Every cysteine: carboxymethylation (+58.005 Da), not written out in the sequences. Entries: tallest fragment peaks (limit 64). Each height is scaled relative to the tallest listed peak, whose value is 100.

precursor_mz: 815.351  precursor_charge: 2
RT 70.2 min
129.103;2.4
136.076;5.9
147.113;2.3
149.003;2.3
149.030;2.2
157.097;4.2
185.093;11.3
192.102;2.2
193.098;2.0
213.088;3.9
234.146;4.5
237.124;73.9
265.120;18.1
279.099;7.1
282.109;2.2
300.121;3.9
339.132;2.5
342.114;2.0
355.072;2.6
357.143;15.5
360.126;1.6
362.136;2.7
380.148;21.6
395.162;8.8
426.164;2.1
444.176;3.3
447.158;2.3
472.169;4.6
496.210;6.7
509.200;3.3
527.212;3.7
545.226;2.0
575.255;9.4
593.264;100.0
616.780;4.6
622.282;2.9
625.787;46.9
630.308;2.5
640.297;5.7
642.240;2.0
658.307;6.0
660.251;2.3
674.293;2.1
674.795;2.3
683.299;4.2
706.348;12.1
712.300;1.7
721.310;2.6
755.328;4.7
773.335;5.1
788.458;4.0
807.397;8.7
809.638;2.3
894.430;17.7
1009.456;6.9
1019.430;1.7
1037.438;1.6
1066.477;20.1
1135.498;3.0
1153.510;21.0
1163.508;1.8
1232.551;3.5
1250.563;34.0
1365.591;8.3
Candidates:
1. TYDPSGDSTLPTCSK (99%)
Calculated monoisotopic mass: 1628.6876 Da; Matched intensity: 88%; Bond coverage: 13 of 14; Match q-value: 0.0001; Source protein: Nucleolar protein 58 (NOP58, Q9Y2X3); Protein positions: 427-441; Precursor neutral mass: 1628.687 Da; Stretches of unproven order: T1-Y2
Ions assigned:
129.103,y1-H2O
136.076,immonium Y
147.113,y1
157.097,internal PS-CO
185.093,internal PS
213.088,internal DP
234.146,y2
237.124,a2
265.120,b2
279.099,internal YD
282.109,internal DPS-H2O
300.121,internal DPS
342.114,internal PTC-H2O
357.143,internal DPSG
360.126,internal PTC
362.136,b3-H2O
380.148,b3
395.162,y3
444.176,internal PSGDS
447.158,internal PTCS
496.210,y4
545.226,internal PSGDST
575.255,y5-H2O
593.264,y5
616.780,y12-H2O^2
625.787,y12^2
674.293,y13-H2O^2
674.795,y13-H2O^2 isotope
683.299,y13^2
706.348,y6
807.397,y7
894.430,y8
1009.456,y9
1019.430,b10-H2O
1066.477,y10
1135.498,y11-H2O
1153.510,y11
1232.551,y12-H2O
1250.563,y12
1365.591,y13

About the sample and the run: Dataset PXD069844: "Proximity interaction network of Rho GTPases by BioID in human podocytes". The biological material was derived from Homo sapiens. Sample conditions: material: immortalized podocytes, streptavidin pulldown. enzyme=trypsin. The experiment used Orbitrap Fusion as its mass spectrometer.